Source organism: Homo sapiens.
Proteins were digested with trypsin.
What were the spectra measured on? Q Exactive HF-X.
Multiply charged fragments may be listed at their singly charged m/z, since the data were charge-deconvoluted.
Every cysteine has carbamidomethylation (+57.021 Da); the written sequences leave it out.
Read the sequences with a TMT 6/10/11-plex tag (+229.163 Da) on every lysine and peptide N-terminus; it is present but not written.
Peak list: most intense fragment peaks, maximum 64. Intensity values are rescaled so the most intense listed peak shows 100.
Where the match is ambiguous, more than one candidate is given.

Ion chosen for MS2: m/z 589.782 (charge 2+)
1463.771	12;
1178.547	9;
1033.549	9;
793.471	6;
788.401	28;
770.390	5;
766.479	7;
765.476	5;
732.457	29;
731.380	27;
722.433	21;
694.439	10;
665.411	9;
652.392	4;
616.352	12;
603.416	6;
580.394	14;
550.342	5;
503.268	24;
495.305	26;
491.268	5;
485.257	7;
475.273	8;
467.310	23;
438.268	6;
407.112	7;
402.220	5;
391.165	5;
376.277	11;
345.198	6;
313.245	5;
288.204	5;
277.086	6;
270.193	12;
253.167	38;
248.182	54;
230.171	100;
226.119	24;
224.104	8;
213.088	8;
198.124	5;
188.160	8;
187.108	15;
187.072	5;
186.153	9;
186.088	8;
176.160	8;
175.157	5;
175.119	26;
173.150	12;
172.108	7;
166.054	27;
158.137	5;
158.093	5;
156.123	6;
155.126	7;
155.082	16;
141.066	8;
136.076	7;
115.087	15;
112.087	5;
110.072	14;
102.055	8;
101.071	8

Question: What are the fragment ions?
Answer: 230.17 cleaved tag, 788.40 b6, 166.05 y1, 731.38 b5, 503.27 b3, 616.35 b4, 102.06 y1-CH4SO, 101.07 imm Q, 475.27 a3, 485.26 b3-H2O, 277.09 y2-NH3, 345.20 b1, 770.39 b6-H2O, 391.17 y3, 402.22 b2

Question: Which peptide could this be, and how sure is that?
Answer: DGTLDGPQM(ox)
Probability correct: 99%

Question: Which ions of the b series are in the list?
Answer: b1, b2, b3, b4, b5 and b6.

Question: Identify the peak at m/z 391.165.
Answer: m/z 391.165 corresponds to y3, i.e. the last 3 residues (PQM), charge 1+.

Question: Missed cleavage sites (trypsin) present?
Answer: No site was missed.

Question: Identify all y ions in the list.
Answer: y1 and y3.